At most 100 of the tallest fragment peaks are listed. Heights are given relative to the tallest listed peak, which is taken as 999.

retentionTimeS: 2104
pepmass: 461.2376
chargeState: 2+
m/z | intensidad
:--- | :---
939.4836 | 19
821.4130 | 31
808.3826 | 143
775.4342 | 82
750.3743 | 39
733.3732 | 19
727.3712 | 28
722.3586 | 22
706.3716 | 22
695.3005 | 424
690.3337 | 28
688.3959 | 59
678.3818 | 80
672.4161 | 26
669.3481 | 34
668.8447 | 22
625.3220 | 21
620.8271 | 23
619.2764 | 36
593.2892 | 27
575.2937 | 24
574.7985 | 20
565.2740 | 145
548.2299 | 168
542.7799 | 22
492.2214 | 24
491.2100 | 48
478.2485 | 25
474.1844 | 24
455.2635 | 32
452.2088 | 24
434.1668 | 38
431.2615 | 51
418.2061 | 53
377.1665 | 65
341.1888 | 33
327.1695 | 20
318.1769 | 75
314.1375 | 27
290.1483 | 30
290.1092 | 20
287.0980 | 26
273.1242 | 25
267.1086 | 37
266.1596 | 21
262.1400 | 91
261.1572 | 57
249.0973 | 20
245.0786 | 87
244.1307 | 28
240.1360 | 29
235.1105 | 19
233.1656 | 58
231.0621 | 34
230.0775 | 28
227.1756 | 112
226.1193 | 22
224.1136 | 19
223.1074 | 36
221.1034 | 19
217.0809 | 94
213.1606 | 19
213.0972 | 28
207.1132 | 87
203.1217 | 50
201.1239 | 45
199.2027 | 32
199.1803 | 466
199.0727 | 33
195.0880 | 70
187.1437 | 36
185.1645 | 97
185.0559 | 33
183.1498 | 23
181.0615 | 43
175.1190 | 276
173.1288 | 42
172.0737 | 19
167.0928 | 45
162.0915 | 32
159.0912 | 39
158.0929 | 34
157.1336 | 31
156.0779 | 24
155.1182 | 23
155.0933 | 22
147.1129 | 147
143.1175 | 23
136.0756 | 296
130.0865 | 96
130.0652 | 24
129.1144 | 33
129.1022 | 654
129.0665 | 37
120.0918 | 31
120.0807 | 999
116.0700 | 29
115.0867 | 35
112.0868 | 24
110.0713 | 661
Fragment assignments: 147.1129 y1 +K, 262.1400 y2 +D, 377.1665 y3 +D, 491.2100 y4 +N, 548.2299 y5 +G, 695.3005 y6 +F, 808.3826 y7 +L, 227.1756 b2 +IL, 431.2615 b4 +FG, 129.1022 y1-H2O, 130.0865 y1-NH3, 244.1307 y2-H2O, 474.1844 y4-NH3, 199.1803 a2, 287.0980 GND internal, 434.1668 FGND internal, 120.0807 imm. F
Possible identities:
  ILFGNDDK: very high, 99%
Modifications: none | Chemical formula: C41H64N10O14 | Monoisotopic mass: 920.4603 Da | Mass error: +0.3 ppm | Intensity explained: 46% | Bonds covered: 7 of 7 | Species: Homo sapiens | Order taken from the database: none

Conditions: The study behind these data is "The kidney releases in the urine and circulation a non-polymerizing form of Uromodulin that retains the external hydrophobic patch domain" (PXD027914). The biological material was derived from Homo sapiens. Experimental condition: material: urine; method: Orbitrap Exploris 480, FAIMS 3 compensation voltages, 180 min gradient. Peptides were generated by digestion with trypsin. Fragment ions were generated by HCD.